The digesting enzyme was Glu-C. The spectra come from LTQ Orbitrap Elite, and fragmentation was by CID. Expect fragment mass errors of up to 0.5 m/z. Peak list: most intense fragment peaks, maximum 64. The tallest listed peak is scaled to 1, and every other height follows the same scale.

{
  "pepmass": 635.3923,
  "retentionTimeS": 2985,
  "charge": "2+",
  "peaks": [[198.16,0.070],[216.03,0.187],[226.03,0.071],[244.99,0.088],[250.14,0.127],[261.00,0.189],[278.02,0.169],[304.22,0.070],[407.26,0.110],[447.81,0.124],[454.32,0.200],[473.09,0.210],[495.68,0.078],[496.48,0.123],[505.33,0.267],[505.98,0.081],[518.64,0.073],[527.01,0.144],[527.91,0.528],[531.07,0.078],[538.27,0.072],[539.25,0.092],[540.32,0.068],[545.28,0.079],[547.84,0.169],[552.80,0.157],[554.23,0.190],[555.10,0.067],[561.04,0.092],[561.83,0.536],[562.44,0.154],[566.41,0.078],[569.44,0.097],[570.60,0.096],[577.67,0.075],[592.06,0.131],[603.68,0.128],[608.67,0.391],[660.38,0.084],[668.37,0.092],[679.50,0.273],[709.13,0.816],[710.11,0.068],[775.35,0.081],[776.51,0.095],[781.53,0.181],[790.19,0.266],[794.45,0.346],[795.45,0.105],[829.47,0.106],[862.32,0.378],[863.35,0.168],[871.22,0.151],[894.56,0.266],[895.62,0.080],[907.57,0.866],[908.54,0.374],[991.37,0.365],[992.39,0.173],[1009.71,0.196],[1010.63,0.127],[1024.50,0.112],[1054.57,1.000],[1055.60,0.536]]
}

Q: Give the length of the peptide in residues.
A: Length: 11 residues.

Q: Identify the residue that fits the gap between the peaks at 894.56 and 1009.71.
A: Measured gap 115.15 versus residue mass 115.03: a match to aspartate (D).

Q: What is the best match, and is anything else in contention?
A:
1. SKPKKVLLDIE, 99%

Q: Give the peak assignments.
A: b2-H2O at 198.16, b2 at 216.03, y2 at 261.00, y9 2+ at 527.91, b10 2+ at 561.83, b5 at 569.44, y10 2+ at 592.06, b6 at 668.37, b7 at 781.53, y7 at 829.47, b8 at 894.56, b8 isotope at 895.62, b9 at 1009.71, b9 isotope at 1010.63, y9 at 1054.57, y9 isotope at 1055.60

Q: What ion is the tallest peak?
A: Identity of m/z 1054.57: y9 - the last 9 residues (PKKVLLDIE), charge 1+.

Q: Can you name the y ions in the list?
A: y2, y7, y9 and y10.

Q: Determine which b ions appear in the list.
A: b2, b5, b6, b7, b8, b9 and b10.

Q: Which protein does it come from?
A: Ribosome-associated protein oga1 (oga1, O42914), residues 230 to 240.